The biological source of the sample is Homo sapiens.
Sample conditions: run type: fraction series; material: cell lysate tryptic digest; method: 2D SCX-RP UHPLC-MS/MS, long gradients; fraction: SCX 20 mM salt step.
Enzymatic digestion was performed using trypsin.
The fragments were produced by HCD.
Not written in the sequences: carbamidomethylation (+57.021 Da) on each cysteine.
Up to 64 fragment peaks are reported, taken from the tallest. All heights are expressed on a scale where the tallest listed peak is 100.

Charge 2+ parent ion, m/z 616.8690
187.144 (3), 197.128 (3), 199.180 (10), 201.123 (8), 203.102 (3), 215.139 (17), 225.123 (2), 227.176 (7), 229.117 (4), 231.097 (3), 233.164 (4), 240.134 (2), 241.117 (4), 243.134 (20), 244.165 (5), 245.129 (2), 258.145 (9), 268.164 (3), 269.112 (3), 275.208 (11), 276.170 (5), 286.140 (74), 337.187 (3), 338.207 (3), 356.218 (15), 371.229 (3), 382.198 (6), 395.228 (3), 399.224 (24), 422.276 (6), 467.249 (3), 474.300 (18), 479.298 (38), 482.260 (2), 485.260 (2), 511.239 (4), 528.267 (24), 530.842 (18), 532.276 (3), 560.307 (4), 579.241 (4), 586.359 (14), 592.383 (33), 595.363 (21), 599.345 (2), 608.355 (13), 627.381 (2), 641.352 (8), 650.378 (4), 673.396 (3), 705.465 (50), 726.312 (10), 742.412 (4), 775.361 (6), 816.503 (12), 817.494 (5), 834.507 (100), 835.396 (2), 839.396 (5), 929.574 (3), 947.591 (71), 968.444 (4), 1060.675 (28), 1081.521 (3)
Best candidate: [Carbamyl]-ELLELLGFKK
Estimated confidence: 0.99
Calculated mass: 1231.7176 Da
Precursor error: +4.7 ppm
Cleavages seen: 8 of 9
From protein: Glutathione S-transferase C-terminal domain-containing protein (GSTCD, Q8NEC7)
Species: Homo sapiens
Measured neutral mass: 1231.723 Da
Stretches of unproven order: none
Peak assignments: y7 = 834.507 | b2 = 286.140 | y8 = 947.591 | y6 = 705.465 | y4 = 479.298 | y5 = 592.383 | y9 = 1060.675 | b4 = 528.267 | b3 = 399.224 | int. LE = 243.134 | y8++ = 474.300 | y9++ = 530.842 | int. LE-CO = 215.139 | int. LLE = 356.218 | prec-NH3++ = 608.355 | y7-H2O = 816.503 | y2 = 275.208 | int. LL-CO = 199.180 | a2 = 258.145 | b5 = 641.352 | int. LL = 227.176 | y3 = 422.276 | int. FK = 276.170 | int. LLE-H2O = 338.207 | y8-H2O = 929.574 | a3 = 371.229 | int. LE-H2O = 225.123